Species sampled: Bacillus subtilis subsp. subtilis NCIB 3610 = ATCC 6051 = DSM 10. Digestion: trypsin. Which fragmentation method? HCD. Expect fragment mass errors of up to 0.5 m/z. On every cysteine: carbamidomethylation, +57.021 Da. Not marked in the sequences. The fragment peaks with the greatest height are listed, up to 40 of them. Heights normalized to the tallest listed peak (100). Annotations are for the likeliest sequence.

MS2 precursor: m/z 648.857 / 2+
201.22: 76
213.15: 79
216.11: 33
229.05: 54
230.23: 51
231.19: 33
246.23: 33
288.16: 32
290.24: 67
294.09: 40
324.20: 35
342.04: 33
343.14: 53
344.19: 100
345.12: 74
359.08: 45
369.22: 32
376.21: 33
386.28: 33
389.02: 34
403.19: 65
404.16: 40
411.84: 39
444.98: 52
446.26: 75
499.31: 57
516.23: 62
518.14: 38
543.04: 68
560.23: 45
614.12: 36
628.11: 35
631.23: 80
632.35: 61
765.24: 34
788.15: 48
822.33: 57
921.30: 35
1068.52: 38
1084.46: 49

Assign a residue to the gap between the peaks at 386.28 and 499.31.
The match is leucine or isoleucine (L/I): gap 113.03, residue mass 113.08.

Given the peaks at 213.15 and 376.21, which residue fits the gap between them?
A difference of 163.06 is observed; it matches tyrosine (Y), residue mass 163.06.

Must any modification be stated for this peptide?
No, there is none to report.

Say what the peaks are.
386.28 -> y3 +PNR; 499.31 -> y4 +L; 628.11 -> y5 +E; 765.24 -> y6 +H; 822.33 -> y7 +G; 411.84 -> y7++; 921.30 -> y8 +V; 1084.46 -> y9 +Y; 543.04 -> y9++; 213.15 -> b2 +IV; 376.21 -> b3 +Y

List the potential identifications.
IVYVGHELPNR (0.99)

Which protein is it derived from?
Putative adenine deaminase YerA (yerA, O34909), residues 55 to 65.

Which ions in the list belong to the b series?
b2 and b3.